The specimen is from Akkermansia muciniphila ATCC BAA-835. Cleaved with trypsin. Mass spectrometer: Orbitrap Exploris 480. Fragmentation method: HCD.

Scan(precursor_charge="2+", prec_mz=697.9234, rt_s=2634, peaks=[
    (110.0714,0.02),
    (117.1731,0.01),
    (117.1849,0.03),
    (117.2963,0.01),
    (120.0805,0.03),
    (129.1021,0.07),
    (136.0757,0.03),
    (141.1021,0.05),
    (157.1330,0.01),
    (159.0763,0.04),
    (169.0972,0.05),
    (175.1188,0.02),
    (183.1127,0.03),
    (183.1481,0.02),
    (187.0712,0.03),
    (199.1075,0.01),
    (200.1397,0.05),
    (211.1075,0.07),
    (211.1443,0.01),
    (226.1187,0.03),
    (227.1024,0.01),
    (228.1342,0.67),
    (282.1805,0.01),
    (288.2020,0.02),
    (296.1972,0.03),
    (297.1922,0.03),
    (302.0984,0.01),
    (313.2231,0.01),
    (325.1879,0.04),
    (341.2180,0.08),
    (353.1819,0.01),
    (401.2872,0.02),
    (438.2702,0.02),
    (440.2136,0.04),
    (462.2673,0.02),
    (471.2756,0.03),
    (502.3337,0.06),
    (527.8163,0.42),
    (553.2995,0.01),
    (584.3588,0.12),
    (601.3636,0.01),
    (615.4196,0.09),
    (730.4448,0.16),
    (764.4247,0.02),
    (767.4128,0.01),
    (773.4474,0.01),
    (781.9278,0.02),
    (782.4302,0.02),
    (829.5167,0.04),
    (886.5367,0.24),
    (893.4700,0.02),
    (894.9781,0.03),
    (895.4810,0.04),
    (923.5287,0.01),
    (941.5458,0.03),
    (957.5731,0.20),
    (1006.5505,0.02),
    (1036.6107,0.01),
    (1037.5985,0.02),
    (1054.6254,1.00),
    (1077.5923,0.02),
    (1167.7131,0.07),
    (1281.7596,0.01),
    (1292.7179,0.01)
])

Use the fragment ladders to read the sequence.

Precursor at m/z 697.9234 and 2+, hence neutral mass 1393.832 Da.

Reading the y ions from the C-terminus, with water plus a proton (19.018) as the start:
y2 288.2020: +269.1842 = tentatively L/I + R, order unknown
y3 401.2872: +113.0852 = L/I
y4 502.3337: +101.0465 = T
y5 615.4196: +113.0859 = L/I
y6 730.4448: +115.0252 = D
y7 829.5167: +99.0719 = V
y8 886.5367: +57.0200 = G
y9 957.5731: +71.0364 = A
y10 1054.6254: +97.0523 = P
y11 1167.7131: +113.0877 = L/I
y12 1281.7596: +114.0465 = N
Step from the final y ion to the whole peptide (MH+): 113.08 = L/I

Reading the b ions from the N-terminus, with a proton (1.007) as the start:
b2 228.1342: +227.1269 = tentatively A + R, or L/I + N, or Q + V, order unknown
b3 341.2180: +113.0838 = L/I
b4 438.2702: +97.0522 = P

Putting the steps together: LNLPAGVDLTL<269.1842>. This is not a full sequence. L stands for leucine or isoleucine, which have the same mass.

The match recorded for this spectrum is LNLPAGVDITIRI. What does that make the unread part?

- RI: calculated 269.185, observed 269.1842
Peptide mass: 1393.829 Da (calculated).

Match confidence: near certain
Matched peaks: [(1054.6254, "y10"), (228.1342, "b2"), (527.8163, "y10++"), (886.5367, "y8"), (957.5731, "y9"), (730.4448, "y6"), (584.3588, "y11++"), (615.4196, "y5"), (341.2180, "b3"), (211.1075, "b2-NH3"), (1167.7131, "y11"), (502.3337, "y4"), (200.1397, "a2"), (169.0972, "int(PA)"), (141.1021, "int(PA-CO)"), (325.1879, "int(NLP)"), (829.5167, "y7"), (440.2136, "int(PAGVD)"), (226.1187, "int(PAG)"), (183.1481, "int(LP-CO)"), (288.2020, "y2"), (438.2702, "b4"), (401.2872, "y3"), (1037.5985, "y10-NH3"), (1036.6107, "y10-H2O"), (211.1443, "int(LP)"), (553.2995, "int(PAGVDI)"), (313.2231, "a3"), (282.1805, "int(LPA)"), (1281.7596, "y12")]